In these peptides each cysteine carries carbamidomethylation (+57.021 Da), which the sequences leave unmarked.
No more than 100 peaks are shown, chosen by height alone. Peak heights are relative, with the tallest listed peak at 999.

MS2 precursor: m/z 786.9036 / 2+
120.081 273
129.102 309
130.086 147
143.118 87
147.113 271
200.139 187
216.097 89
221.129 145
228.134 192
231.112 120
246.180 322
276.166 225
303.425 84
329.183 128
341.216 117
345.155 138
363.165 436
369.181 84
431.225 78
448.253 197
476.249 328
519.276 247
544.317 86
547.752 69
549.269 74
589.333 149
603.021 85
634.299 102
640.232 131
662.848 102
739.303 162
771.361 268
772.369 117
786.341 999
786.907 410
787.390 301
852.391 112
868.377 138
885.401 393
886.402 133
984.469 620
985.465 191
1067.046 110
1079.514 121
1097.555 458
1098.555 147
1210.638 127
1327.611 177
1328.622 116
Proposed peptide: FTNLLVNHDGTDVK
Assignment confidence: 0.99
Competing matches: nothing close
Mods: none
Molecular formula: C69H109N19O23
Mass error: -1.1 ppm
Intensity explained: 72%
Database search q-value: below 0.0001
From protein: Uncharacterized protein (BATR1942_03655, A0ABM5LV06)
Location: 72-85
Species: Bacillus atrophaeus
Measured neutral mass: 1571.793 Da
Stretches of unproven order: F1-T2, G10-D12
Peak identities: 120.081 -> imm. F, 129.102 -> y1-H2O, 130.086 -> y1-NH3, 147.113 -> y1, 200.139 -> internal NL-CO, 216.097 -> internal TN, 221.129 -> a2, 228.134 -> internal NL, 231.112 -> b2-H2O, 246.180 -> y2, 329.183 -> internal TNL, 341.216 -> internal NLL, 345.155 -> b3-H2O, 363.165 -> b3, 448.253 -> a4, 476.249 -> b4, 519.276 -> y5, 589.333 -> b5, 634.299 -> y6, 662.848 -> y12(2+), 771.361 -> y7, 772.369 -> y7 M+1, 786.907 -> precursor(2+), 868.377 -> y8-NH3, 885.401 -> y8, 886.402 -> y8 M+1, 984.469 -> y9, 985.465 -> y9 M+1, 1097.555 -> y10, 1098.555 -> y10 M+1, 1210.638 -> y11, 1327.611 -> b12, 1328.622 -> b12 M+1

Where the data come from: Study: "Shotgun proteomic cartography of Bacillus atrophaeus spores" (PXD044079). The specimen is from Bacillus atrophaeus ATCC 9372. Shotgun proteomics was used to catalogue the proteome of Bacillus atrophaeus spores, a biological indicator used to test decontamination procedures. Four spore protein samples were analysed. Sample details: strain: ATCC 9372; material: spores; extract: SDS-PAGE single band, trypsin digest. Digestion of the proteins employed trypsin. Instrument used: Q Exactive HF.